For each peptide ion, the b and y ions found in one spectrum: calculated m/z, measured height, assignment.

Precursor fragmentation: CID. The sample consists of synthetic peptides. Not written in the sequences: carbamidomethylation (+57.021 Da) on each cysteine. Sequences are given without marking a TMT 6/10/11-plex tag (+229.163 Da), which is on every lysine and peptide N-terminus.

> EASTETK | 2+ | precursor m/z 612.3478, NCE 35
359.213 | 56 = b1 / 376.276 | 39 = y1 / 430.250 | 50 = b2 / 433.245 | 4 = y6 2+ / 477.323 | 90 = y2 / 517.282 | 27 = b3 / 606.366 | 16 = y3 / 618.330 | 7 = b4 / 707.414 | 39 = y4 / 747.372 | 61 = b5
794.446 | 76 = y5 / 848.420 | 17 = b6 / 865.483 | 100 = y6

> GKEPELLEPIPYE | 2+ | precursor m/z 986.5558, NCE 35
311.124 | 2 = y2 / 408.177 | 18 = y3 / 556.839 | 4 = b6 2+ / 613.381 | 14 = b7 2+ / 618.313 | 10 = y5 / 644.450 | 4 = b2 / 677.903 | 40 = b8 2+ / 726.429 | 50 = b9 2+ / 747.356 | 6 = y6 / 773.492 | 20 = b3
782.971 | 100 = b10 2+ / 831.498 | 8 = b11 2+ / 843.464 | 2 = y12 2+ / 860.440 | 4 = y7 / 870.545 | 3 = b4 / 913.029 | 44 = b12 2+ / 999.588 | 4 = b5 / 1102.567 | 3 = y9 / 1112.672 | 6 = b6 / 1199.619 | 5 = y10
1225.756 | 10 = b7 / 1328.662 | 2 = y11 / 1354.798 | 37 = b8 / 1451.851 | 1 = b9 / 1564.935 | 21 = b10

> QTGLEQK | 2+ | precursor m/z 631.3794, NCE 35
358.229 | 46 = b1 / 373.734 | 1 = y4 2+ / 376.276 | 33 = y1 / 452.769 | 2 = y6 2+ / 459.276 | 22 = b2 / 504.334 | 49 = y2 / 516.298 | 38 = b3 / 746.461 | 14 = y4 / 758.425 | 54 = b5 / 803.482 | 42 = y5
886.483 | 27 = b6 / 904.530 | 100 = y6

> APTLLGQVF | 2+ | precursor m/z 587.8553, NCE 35
265.155 | 33 = y2 / 301.207 | 11 = b1 / 450.235 | 22 = y4 / 563.319 | 22 = y5 / 612.392 | 33 = b4 / 725.476 | 56 = b5 / 874.503 | 11 = y8 / 910.556 | 100 = b7

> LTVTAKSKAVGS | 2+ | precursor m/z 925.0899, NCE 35
343.254 | 8 = b1 / 444.302 | 11 = b2 / 536.860 | 5 = b6 2+ / 543.370 | 9 = b3 / 567.866 | 2 = y7 2+ / 580.376 | 3 = b7 2+ / 603.385 | 2 = y8 2+ / 644.418 | 9 = b4 / 653.908 | 5 = y9 2+ / 690.435 | 6 = y5
703.443 | 4 = y10 2+ / 715.455 | 11 = b5 / 753.966 | 16 = y11 2+ / 759.005 | 70 = b8 2+ / 777.467 | 18 = y6 / 794.524 | 90 = b9 2+ / 844.058 | 100 = b10 2+ / 872.569 | 36 = b11 2+ / 1072.713 | 16 = b6 / 1134.725 | 12 = y7
1159.745 | 5 = b7 / 1205.762 | 13 = y8 / 1306.809 | 24 = y9 / 1405.878 | 7 = y10 / 1506.926 | 15 = y11 / 1588.040 | 1 = b9